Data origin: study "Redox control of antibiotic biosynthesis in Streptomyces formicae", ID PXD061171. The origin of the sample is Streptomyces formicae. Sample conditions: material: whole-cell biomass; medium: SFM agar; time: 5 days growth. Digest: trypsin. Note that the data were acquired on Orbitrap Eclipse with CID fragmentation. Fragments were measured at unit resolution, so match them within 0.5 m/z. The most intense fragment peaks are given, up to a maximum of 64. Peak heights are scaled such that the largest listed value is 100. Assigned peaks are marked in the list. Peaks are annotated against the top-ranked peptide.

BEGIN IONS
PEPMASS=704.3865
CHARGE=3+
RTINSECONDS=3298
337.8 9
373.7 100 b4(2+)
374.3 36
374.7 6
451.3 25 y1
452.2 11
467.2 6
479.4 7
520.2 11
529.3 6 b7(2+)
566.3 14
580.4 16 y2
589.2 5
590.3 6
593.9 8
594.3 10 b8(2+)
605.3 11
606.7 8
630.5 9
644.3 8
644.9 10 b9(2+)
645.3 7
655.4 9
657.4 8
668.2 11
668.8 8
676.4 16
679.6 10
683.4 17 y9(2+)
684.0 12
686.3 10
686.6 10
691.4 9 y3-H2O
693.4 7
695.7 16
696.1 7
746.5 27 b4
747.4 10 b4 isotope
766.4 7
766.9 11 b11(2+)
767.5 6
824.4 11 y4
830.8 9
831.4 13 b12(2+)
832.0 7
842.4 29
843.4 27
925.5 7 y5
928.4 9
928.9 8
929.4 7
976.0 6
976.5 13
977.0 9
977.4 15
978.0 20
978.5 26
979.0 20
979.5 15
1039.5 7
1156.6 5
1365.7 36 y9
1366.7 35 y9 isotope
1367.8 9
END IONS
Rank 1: [TMTpro]-RAVDPLTETDEEK[TMTpro] (prob. 99%)
Formula: C78[13C]14H153N19[15N]4O32 | Calculated mass: 2110.1403 Da | Precursor error: -1.2 ppm | Share of listed intensity explained: 39% | Backbone bonds with an ion: 6 of 12 | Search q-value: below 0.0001 | Protein: L-O-lysylphosphatidylglycerol synthase (KY5_2160, A0A291Q6K3) | Organism: Streptomyces formicae | Neutral mass: 2110.138 Da | Order not shown by the fragments: R1-D4, P5-T7, D10-E11